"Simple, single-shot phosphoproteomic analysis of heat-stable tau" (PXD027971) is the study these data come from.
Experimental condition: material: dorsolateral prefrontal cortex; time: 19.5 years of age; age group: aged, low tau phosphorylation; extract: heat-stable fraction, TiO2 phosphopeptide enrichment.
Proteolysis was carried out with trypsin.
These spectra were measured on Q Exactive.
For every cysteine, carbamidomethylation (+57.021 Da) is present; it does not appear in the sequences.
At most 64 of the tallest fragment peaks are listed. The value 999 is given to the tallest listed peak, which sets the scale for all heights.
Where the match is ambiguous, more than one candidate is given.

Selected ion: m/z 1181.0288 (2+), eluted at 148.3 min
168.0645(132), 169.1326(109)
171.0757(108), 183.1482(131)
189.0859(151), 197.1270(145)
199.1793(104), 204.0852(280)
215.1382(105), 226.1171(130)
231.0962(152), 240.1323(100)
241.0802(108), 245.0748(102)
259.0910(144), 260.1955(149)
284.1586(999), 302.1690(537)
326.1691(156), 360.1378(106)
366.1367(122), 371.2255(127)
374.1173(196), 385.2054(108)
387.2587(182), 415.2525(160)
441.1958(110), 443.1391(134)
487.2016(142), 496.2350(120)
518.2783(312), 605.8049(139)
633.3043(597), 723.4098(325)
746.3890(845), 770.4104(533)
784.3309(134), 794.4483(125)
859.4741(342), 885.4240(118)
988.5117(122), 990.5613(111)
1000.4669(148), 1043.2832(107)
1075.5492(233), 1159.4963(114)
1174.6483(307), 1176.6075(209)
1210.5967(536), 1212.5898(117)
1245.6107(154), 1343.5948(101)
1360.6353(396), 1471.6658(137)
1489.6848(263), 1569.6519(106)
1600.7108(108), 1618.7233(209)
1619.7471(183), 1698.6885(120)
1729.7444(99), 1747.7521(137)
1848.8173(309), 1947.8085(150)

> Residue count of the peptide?
Peptide length = 20 residues.

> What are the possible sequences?
TSLITEEEDS[Phospho]TSEILDEELK, probability 0.95

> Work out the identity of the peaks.
171.0757	b2-H2O
189.0859	b2
197.1270	int(IT-H2O)
215.1382	int(IT)
231.0962	int(TE)
241.0802	int(EE-H2O)
245.0748	int(ED)
259.0910	int(EE)
260.1955	y2
284.1586	b3-H2O
302.1690	b3
360.1378	int(TEE)
371.2255	y3-H2O
374.1173	int(EED)
387.2587	a4
415.2525	b4
487.2016	int(LDEE)
518.2783	y4
633.3043	y5
746.3890	y6
859.4741	y7
885.4240	b8-H2O
988.5117	y8
1075.5492	y9
1176.6075	y10
1245.6107	y11-H3PO4
1343.5948	y11
1360.6353	y12-H3PO4
1489.6848	y13-H3PO4
1569.6519	y13-H2O
1618.7233	y14-H3PO4
1698.6885	y14-H2O
1747.7521	y15-H3PO4
1848.8173	y16-H3PO4